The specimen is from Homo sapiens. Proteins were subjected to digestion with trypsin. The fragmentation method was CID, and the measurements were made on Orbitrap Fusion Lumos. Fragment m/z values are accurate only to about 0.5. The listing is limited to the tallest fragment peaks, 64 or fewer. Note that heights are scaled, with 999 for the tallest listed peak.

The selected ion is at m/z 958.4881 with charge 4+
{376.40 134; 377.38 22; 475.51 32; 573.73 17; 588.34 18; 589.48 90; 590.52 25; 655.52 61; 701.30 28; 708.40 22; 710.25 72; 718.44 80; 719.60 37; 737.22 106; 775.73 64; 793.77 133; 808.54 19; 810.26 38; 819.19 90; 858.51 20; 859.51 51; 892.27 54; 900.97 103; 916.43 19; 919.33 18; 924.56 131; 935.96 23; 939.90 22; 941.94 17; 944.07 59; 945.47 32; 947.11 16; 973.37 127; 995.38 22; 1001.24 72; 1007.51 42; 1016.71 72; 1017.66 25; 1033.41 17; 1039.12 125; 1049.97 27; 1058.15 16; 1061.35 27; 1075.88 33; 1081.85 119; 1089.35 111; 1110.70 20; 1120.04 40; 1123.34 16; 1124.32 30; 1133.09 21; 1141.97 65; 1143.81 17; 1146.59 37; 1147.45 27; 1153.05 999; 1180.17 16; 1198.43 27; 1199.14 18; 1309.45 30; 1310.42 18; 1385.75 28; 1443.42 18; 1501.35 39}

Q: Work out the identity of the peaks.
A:
- y1, 376.40
- y1+i, 377.38
- y2, 475.51
- y3, 589.48
- y3+i, 590.52
- b4, 708.40
- y4, 718.44
- y4+i, 719.60
- b10^2, 737.22
- y9^2, 775.73
- b11^2, 793.77
- y10^2, 819.19
- y11^2, 900.97
- y12^2, 944.07
- b14^2, 973.37
- b15^2, 1016.71
- b16-H2O^2, 1089.35
- b8, 1146.59
- b8+i, 1147.45
- b25^3, 1153.05
- b19^2, 1385.75

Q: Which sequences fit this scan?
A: (+229.16)-AEDYPIDLYYLMDLSYSMK(+229.16)DDLENVK(+229.16), probability 0.99

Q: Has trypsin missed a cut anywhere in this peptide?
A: 1 altogether: after K19.

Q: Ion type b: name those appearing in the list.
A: b4, b8, b10, b11, b14, b15, b19 and b25.

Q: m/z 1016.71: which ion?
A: m/z: 1016.71 | Ion: b15^2 | Description: the first 15 residues (AEDYPIDLYYLMDLS), charge 2+